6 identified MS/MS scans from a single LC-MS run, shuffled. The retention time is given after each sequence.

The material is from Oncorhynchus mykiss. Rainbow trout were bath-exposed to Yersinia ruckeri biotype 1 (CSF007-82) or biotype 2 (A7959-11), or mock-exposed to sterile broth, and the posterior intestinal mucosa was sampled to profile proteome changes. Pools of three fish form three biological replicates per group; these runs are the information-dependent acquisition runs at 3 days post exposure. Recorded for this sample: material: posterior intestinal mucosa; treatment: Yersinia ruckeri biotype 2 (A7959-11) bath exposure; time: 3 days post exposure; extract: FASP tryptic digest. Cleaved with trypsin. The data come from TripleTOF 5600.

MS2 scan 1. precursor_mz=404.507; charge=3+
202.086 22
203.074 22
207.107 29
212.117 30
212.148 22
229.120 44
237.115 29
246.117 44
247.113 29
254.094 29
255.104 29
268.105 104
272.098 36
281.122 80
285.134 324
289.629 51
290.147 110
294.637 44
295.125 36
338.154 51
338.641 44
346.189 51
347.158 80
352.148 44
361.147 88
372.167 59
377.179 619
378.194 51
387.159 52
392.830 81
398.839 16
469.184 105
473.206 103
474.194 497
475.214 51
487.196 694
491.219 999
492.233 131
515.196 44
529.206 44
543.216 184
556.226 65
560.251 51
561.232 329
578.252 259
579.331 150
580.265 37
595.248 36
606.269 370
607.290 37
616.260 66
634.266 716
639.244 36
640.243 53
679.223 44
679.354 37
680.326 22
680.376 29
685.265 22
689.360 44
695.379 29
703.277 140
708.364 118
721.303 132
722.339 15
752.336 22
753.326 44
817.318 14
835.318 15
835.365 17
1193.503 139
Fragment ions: 290.15 [y2]; 377.18 [y3]; 491.22 [y4]; 246.12 [y4^2+]; 578.25 [y5]; 289.63 [y5^2+]; 285.13 [b2]; 372.17 [b3]; 487.20 [b4]; 634.27 [b5]; 721.30 [b6]; 361.15 [b6^2+]; 473.21 [y4-H2O]; 474.19 [y4-NH3]; 560.25 [y5-H2O]; 561.23 [y5-NH3]; 281.12 [y5-NH3^2+]; 469.18 [b4-H2O]; 616.26 [b5-H2O]; 703.28 [b6-H2O]; 352.15 [b6-H2O^2+]; 817.32 [b7-H2O]; 606.27 [a5]; 398.84 [prec-NH3^3+]
Best hit: FHSDFSNSDR (99%)
Retention time: 24.4 min

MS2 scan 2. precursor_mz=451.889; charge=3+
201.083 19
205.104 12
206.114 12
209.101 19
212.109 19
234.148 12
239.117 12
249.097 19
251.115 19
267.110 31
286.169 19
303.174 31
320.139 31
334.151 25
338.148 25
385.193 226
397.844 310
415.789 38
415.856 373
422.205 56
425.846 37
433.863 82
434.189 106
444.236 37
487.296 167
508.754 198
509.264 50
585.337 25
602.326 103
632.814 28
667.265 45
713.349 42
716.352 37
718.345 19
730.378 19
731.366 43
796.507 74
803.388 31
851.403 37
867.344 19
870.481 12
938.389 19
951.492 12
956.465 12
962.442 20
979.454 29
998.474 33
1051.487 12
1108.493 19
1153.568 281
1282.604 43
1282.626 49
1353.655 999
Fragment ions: 303.17 [y2]; 487.30 [y4]; 602.33 [y5]; 731.37 [y6]; 444.24 [y7^2+]; 508.75 [y8^2+]; 1153.57 [y9]; 385.19 [y9^3+]; 1282.60 [y10]; 201.08 [b2]; 338.15 [b3]; 867.34 [b7]; 434.19 [b7^2+]; 938.39 [b8]; 1051.49 [b9]; 713.35 [y6-H2O]; 632.81 [y10-H2O^2+]; 320.14 [b3-H2O]
Best hit: AEHEREDALQR (99%)
Retention time: 14.2 min

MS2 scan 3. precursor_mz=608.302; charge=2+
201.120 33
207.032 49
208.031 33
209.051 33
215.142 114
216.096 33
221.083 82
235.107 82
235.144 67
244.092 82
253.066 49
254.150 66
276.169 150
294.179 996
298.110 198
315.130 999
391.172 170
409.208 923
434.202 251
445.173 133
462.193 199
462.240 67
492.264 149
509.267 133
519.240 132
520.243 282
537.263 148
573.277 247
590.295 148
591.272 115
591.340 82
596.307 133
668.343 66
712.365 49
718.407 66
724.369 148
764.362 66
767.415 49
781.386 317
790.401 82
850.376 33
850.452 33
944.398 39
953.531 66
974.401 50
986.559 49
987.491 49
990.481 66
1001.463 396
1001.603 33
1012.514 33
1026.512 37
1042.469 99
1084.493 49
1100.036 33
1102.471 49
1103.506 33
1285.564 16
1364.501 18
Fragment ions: 509.27 [y5]; 596.31 [y6]; 724.37 [y7]; 781.39 [y8]; 1001.46 [y10]; 215.14 [b2]; 764.36 [b8]; 201.12 [y2-NH3]; 1084.49 [y11-H2O]; 254.15 [b3-H2O]
Best hit: LTGYGQSGAYAK (99%)
Retention time: 28.9 min

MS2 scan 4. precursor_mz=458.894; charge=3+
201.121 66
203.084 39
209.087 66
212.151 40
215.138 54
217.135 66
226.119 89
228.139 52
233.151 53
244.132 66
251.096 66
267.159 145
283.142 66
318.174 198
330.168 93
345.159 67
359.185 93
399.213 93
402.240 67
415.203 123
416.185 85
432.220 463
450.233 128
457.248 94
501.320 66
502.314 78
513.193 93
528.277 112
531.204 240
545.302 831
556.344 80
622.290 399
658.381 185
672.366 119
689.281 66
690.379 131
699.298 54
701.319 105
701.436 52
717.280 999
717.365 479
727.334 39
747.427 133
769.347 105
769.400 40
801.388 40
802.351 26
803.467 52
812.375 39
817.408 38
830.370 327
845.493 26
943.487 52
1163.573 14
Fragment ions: 318.17 [y3]; 432.22 [y4]; 545.30 [y5]; 658.38 [y6]; 244.13 [b2]; 416.19 [b4]; 531.20 [b5]; 717.28 [b6]; 830.37 [b7]; 528.28 [y5-NH3]; 226.12 [b2-H2O]; 283.14 [b3-H2O]; 513.19 [b5-H2O]
Best hit: KDGDDWILNGNK (99%)
Retention time: 43.5 min

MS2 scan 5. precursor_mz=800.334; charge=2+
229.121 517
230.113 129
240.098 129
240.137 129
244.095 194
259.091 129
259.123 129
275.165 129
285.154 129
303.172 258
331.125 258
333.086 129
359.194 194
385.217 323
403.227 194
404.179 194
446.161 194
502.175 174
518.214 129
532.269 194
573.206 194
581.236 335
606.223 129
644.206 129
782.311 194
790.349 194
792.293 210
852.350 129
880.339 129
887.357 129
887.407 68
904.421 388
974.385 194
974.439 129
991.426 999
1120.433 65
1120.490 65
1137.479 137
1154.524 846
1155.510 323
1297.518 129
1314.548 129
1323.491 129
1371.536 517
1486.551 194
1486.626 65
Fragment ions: 275.17 [y2]; 403.23 [y3]; 532.27 [y4]; 790.35 [y6]; 991.43 [y8]; 1371.54 [y11]; 1486.55 [y12]; 229.12 [b2]; 446.16 [b4]; 385.22 [y3-H2O]; 887.36 [y7-NH3]; 974.39 [y8-NH3]; 1137.48 [y9-NH3]; 792.29 [b7-H2O]; 331.13 [int. SNE]; 333.09 [int. DGC[Carbamidomethyl]]; 502.18 [int. NEEE]
Best hit: LDGC[Carbamidomethyl]YSNEEEQQK (99%)
Retention time: 23.4 min

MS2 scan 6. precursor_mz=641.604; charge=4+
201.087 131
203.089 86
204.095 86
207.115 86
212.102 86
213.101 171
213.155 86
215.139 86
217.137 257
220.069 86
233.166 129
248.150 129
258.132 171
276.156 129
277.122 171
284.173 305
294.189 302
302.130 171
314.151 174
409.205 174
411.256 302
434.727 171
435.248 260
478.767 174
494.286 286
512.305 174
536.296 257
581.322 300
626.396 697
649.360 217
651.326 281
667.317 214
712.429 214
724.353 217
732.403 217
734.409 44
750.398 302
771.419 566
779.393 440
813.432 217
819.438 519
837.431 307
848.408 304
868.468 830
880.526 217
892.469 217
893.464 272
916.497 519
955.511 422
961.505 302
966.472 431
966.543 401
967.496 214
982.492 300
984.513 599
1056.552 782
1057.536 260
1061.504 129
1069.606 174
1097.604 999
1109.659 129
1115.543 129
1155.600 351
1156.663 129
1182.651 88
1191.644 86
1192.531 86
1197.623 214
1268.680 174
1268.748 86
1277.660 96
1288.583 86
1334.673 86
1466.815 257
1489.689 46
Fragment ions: 284.17 [y2]; 771.42 [y6]; 868.47 [y7]; 955.51 [y8]; 1056.55 [y9]; 1155.60 [y10]; 1268.68 [y11]; 1466.82 [y13]; 649.36 [b6]; 837.43 [b8]; 984.51 [b9]; 1097.60 [b10]; 732.40 [b7-H2O]; 819.44 [b8-H2O]; 1069.61 [a10]
Best hit: ILEHGVTSFLPTLVTSPPNIYHK (99%)
Retention time: 71.6 min